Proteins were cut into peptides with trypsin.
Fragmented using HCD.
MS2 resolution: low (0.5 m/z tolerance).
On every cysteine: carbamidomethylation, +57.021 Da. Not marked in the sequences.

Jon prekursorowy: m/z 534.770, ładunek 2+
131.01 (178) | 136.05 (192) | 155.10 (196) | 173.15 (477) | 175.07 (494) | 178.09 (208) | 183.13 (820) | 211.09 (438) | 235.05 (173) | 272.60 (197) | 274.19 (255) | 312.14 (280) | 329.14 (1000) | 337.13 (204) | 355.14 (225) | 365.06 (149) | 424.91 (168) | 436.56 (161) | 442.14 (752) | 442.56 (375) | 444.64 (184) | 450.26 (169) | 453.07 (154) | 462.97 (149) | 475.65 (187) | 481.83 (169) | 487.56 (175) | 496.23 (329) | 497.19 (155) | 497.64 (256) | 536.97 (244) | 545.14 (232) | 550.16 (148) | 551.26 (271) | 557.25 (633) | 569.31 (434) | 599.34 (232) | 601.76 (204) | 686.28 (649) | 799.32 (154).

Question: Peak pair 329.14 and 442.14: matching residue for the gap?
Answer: A gap of 113.00 fits leucine or isoleucine (L/I), residue mass 113.08.

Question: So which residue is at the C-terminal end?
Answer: Arginine, i.e. R.

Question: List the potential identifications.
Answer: [Gln->pyro-Glu]-QASLEDIPGR
Probability correct: 99%
Other candidates: none in contention

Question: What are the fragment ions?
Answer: {"y1": 175.07, "y3": 329.14, "y4": 442.14, "y5": 557.25, "y6": 686.28, "y7": 799.32, "b2": 183.13, "y3-NH3": 312.14, "b4-H2O": 365.06, "a2": 155.10, "a4": 355.14}